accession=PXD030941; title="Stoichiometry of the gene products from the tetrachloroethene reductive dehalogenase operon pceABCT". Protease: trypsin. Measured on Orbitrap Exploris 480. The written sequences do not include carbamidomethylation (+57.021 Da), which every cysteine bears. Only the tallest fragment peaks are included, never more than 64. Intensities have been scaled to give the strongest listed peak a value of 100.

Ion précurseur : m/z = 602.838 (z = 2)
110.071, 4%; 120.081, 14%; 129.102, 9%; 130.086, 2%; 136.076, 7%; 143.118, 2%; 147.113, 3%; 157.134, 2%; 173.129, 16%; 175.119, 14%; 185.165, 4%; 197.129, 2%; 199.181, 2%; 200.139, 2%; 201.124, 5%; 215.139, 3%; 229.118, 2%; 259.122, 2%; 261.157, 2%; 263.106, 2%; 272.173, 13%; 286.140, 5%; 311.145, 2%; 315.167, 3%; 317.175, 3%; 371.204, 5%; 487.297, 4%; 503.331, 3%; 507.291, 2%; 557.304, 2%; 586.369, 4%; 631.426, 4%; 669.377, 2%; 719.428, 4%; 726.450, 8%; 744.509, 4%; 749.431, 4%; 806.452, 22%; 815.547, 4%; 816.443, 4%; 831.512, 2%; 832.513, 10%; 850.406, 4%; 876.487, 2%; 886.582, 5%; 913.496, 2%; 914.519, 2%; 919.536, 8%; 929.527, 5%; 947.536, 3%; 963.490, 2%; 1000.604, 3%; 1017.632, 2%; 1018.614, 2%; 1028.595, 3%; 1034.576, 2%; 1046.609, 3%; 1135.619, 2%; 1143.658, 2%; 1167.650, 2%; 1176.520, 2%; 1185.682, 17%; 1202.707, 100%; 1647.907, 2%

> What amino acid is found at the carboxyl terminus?
R (arginine).

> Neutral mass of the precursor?
1203.661 Da = 2 × (m/z − 1.00728).

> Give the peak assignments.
[(175.119, "y_1 +R"), (487.297, "y_5"), (586.369, "y_6 +V"), (749.431, "y_7 +Y"), (806.452, "y_8 +G"), (919.536, "y_9 +L"), (1018.614, "y_10 +V"), (286.140, "b_3 +ADV"), (136.076, "imm Y")]

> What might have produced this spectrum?
ADVLGYVAIGAR (almost certain, 99%)

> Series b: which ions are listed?
b3.

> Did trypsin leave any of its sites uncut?
None present.

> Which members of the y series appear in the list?
y1, y5, y6, y7, y8, y9 and y10.

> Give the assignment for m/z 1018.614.
The m/z 1018.614 peak is y_10, meaning the last 10 residues (VLGYVAIGAR), charge 1+.